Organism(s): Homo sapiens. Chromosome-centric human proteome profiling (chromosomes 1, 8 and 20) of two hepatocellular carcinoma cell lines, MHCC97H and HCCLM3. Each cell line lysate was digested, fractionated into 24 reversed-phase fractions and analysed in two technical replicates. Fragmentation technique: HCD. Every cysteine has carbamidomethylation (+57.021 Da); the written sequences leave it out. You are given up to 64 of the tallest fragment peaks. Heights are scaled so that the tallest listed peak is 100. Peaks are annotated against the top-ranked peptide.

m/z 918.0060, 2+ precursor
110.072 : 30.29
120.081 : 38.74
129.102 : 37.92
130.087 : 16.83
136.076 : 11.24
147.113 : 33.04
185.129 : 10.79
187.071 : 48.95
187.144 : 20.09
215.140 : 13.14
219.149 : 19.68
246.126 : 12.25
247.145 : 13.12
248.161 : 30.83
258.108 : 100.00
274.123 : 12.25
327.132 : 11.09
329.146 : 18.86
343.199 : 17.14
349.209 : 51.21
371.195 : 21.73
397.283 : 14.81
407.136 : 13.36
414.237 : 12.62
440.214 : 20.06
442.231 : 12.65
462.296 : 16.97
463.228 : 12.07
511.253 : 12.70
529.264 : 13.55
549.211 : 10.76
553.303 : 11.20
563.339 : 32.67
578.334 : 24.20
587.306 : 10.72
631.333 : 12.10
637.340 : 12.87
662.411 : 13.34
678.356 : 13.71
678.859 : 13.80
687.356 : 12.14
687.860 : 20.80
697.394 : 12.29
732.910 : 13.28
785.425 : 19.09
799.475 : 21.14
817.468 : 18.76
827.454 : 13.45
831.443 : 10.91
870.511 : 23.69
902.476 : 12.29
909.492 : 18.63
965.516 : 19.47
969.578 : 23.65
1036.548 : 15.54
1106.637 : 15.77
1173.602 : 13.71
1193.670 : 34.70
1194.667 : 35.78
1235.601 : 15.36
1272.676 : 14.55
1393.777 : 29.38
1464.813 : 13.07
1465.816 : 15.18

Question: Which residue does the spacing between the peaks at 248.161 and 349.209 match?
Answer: The gap equals 101.048 and corresponds to threonine (T), which has a residue mass of 101.048.

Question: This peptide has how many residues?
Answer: 18 amino acid residues.

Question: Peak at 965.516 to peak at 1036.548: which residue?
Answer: The peaks are 71.032 apart, matching alanine (A) with residue mass 71.037.

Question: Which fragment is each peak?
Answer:
- 147.11: y1 +K
- 248.16: y2 +T
- 349.21: y3 +T
- 462.30: y4 +I
- 563.34: y5 +T
- 662.41: y6 +V
- 799.48: y7 +H
- 870.51: y8 +A
- 969.58: y9 +V
- 1106.64: y10 +H
- 1193.67: y11 +S
- 1393.78: y13 +SI
- 697.39: y13++
- 1464.81: y14 +A
- 732.91: y14++
- 187.07: b2 +GE
- 258.11: b3 +A
- 371.20: b4 +L
- 442.23: b5 +A
- 529.26: b6 +S
- 965.52: b10
- 1036.55: b11 +A
- 1173.60: b12 +H
- 587.31: b12++
- 1272.68: b13 +V
- 687.36: b14++ +T
- 129.10: y1-H2O
- 130.09: y1-NH3
- 511.25: b6-H2O
- 678.36: b14-H2O++
- 785.43: b16-H2O++
- 343.20: a4
- 414.24: a5
- 909.49: parent-NH3++
- 185.13: int(AL)
- 187.14: int(TI-CO)
- 215.14: int(TI)
- 110.07: imm(H)
- 678.86: b14-H2O++ isotope
- 1194.67: y11 isotope
- 1465.82: y14 isotope

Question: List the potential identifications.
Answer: GEALASISHVAHVTITTK (confident, 99%)

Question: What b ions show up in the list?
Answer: b2, b3, b4, b5, b6, b10, b11, b12, b13 and b14.